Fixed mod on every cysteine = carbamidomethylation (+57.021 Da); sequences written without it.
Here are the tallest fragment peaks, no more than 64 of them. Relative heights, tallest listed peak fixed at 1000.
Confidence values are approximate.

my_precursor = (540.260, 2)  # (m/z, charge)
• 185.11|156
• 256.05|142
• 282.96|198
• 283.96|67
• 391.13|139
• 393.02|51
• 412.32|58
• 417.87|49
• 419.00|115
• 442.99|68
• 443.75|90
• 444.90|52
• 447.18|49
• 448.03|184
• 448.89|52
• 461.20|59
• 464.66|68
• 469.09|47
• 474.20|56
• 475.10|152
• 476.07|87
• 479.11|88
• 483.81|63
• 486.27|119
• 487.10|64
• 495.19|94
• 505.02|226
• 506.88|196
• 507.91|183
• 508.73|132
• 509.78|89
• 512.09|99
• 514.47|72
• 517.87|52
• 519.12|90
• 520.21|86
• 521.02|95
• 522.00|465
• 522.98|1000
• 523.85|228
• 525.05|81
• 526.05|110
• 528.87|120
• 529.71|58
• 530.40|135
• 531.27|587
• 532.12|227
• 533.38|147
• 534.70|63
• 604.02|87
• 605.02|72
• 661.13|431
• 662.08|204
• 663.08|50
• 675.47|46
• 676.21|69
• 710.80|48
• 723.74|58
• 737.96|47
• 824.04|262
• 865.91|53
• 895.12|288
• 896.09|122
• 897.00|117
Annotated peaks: 185.11 (b2), 256.05 (b3), 391.13 (a4), 417.87 (y3), 419.00 (b4), 448.03 (y8++ or a5), 475.10 (y4), 483.81 (y9++), 531.27 (parent-H2O++), 604.02 (y5), 661.13 (y6), 824.04 (y7), 895.12 (y8), 896.09 (y8 iso1)
Candidate: IAAYGEGNER
Estimated confidence: very strong, 99%
PTMs: none; Chemical formula: C45H70N14O17; Share of listed intensity explained: 31%; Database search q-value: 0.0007; Specificity: one end was not made by the enzyme; Residues whose order the peaks leave open: N8-R10

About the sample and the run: Enzymatic digestion was performed using trypsin. Note that fragmentation was by CID. Fragment masses are of low resolution, good to about 0.5 m/z.